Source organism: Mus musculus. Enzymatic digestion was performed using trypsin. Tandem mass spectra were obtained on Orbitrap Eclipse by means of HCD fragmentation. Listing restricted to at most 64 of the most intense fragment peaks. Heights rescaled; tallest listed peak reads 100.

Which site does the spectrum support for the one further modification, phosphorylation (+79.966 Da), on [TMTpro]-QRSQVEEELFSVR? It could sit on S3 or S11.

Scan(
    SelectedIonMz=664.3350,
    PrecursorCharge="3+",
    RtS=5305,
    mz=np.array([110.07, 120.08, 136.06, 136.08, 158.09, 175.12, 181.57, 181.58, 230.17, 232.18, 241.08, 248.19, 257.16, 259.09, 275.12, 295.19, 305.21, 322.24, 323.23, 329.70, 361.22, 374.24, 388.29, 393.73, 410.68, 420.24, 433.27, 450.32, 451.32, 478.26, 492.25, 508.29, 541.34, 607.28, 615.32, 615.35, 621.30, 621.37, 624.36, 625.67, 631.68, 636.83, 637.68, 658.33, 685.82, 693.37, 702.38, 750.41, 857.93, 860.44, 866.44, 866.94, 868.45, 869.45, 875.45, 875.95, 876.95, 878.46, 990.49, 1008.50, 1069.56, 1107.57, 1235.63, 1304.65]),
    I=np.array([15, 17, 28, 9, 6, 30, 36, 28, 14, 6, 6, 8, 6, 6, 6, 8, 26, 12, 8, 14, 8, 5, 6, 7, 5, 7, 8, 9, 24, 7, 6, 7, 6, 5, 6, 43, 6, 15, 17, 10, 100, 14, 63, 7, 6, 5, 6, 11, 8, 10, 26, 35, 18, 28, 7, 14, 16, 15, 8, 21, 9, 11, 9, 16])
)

Ion evidence (y(5)+ at 621.37, y(6)+ at 750.41 and y(8)+ at 1008.50) fits S3, not S11. The modification is placed on S3, which gives [TMTpro]-QRS[Phospho]QVEEELFSVR.

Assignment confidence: confident, 99%
Matched peaks:
- 175.12: y(1)+
- 361.22: y(3)+
- 508.29: y(4)+
- 621.37: y(5)+
- 750.41: y(6)+
- 1008.50: y(8)+
- 1107.57: y(9)+
- 1235.63: y(10)+
- 433.27: b(1)+
- 295.19: b(2)++
- 492.25: b(5)++
- 621.30: b(7)++
- 685.82: b(8)++
- 158.09: y(1)-NH3+
- 257.16: y(2)-NH3+
- 990.49: y(8)-H2O+
- 1304.65: y(11)-H3PO4+
- 329.70: b(3)-H3PO4++
- 393.73: b(4)-H3PO4++
- 636.83: b(8)-H3PO4++
- 693.37: b(9)-H3PO4++
- 631.68: parent-H3PO4+++
- 658.33: parent-H2O+++
- 120.08: imm. F
- 305.21: tag ion